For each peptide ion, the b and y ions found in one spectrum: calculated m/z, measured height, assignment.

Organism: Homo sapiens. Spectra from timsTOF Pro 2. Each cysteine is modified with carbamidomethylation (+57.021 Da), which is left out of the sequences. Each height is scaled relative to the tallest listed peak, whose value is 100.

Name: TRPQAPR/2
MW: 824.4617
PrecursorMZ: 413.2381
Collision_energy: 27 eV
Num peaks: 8
258.156 58 b2
272.172 73 y2
343.209 100 y3
471.267 51 y4
483.267 63 b4
554.305 90 b5
568.320 97 y5
651.357 31 b6

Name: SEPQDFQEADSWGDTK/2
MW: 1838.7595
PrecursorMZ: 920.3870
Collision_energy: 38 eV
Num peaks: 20
248.160 89 y2
314.135 90 b3
363.187 100 y3
420.209 67 y4
442.193 59 b4
557.220 74 b5
606.288 84 y5
693.320 34 y6
704.289 93 b6
808.347 29 y7
832.347 50 b7
879.384 67 y8
961.390 83 b8
1008.427 43 y9
1032.427 65 b9
1136.485 91 y10
1147.454 59 b10
1283.554 66 y11
1398.581 37 y12
1420.565 28 b12

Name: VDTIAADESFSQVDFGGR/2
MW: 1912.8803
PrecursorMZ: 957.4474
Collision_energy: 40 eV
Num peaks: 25
289.162 8 y3
316.150 63 b3
429.234 36 b4
436.230 47 y4
500.271 43 b5
551.257 44 y5
571.309 36 b6
650.326 70 y6
686.336 36 b7
778.384 16 y7
815.378 33 b8
865.416 100 y8
902.410 39 b9
1012.485 61 y9
1049.479 12 b10
1099.517 49 y10
1136.511 23 b11
1228.559 25 y11
1264.569 16 b12
1343.586 22 y12
1363.638 41 b13
1414.623 8 y13
1478.665 19 b14
1485.661 28 y14
1625.733 33 b15

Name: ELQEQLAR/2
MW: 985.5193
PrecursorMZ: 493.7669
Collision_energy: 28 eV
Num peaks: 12
243.134 3 b2
246.156 14 y2
359.240 24 y3
371.193 4 b3
487.299 42 y4
500.235 3 b4
616.341 100 y5
628.294 3 b5
741.378 2 b6
744.400 100 y6
812.415 1 b7
857.484 5 y7

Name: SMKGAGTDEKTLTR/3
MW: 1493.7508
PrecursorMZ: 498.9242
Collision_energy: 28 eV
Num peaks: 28
276.167 13 y2
309.700 16 y5(2+)
374.222 38 y6(2+)
389.251 41 y3
404.196 20 b4
431.735 24 y7(2+)
475.233 13 b5
482.259 8 y8(2+)
490.298 93 y4
503.237 20 b10(2+)
510.770 29 y9(2+)
532.255 13 b6
546.288 11 y10(2+)
553.761 12 b11(2+)
574.799 73 y11(2+)
618.393 33 y5
633.302 6 b7
638.846 100 y12(2+)
704.367 12 y13(2+)
747.436 17 y6
748.329 38 b8
862.463 45 y7
877.372 11 b9
963.511 7 y8
1005.467 8 b10
1020.532 8 y9
1148.591 16 y11
1276.686 10 y12

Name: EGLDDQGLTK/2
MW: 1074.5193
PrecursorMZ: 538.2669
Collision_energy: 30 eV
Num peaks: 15
248.160 16 y2
300.155 1 b3
361.245 8 y3
415.182 3 b4
418.266 29 y4
530.209 6 b5
546.325 26 y5
658.268 3 b6
661.352 63 y6
715.289 3 b7
776.378 100 y7
828.373 1 b8
889.463 16 y8
929.421 2 b9
946.484 11 y9

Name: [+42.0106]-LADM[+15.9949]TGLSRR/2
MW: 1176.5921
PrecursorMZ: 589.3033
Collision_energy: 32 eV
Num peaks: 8
227.139 14 b2
342.166 9 b3
588.358 13 y5
590.249 1 b5
760.355 7 b7
836.441 100 y7
951.468 32 y8
1003.488 3 b9

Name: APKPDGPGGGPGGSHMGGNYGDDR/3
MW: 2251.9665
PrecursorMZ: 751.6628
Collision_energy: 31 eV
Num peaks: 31
290.146 32 y2
297.192 70 b3
509.272 19 b5
561.225 48 y10(2+)
566.293 33 b6
566.773 58 b14(2+)
625.258 61 y5
635.302 45 b15(2+)
663.346 54 b7
700.822 37 b16(2+)
710.289 59 y14(2+)
720.367 24 b8
738.800 61 y15(2+)
739.301 76 y6
767.310 39 y16(2+)
795.821 49 y17(2+)
796.322 72 y7
814.865 28 b19(2+)
844.348 31 y18(2+)
853.344 95 y8
872.858 100 y19(2+)
930.372 31 y20(2+)
978.898 92 y21(2+)
982.421 70 b22(2+)
984.384 46 y9
988.485 54 b12
1039.935 57 b23(2+)
1042.946 50 y22(2+)
1121.443 19 y10
1265.496 24 y12
1322.518 39 y13

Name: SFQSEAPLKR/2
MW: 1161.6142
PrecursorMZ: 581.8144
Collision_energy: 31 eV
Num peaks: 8
450.198 9 b4
513.351 20 y4
584.388 20 y5
713.430 50 y6
800.462 100 y7
928.521 59 y8
988.510 36 b9
1075.589 32 y9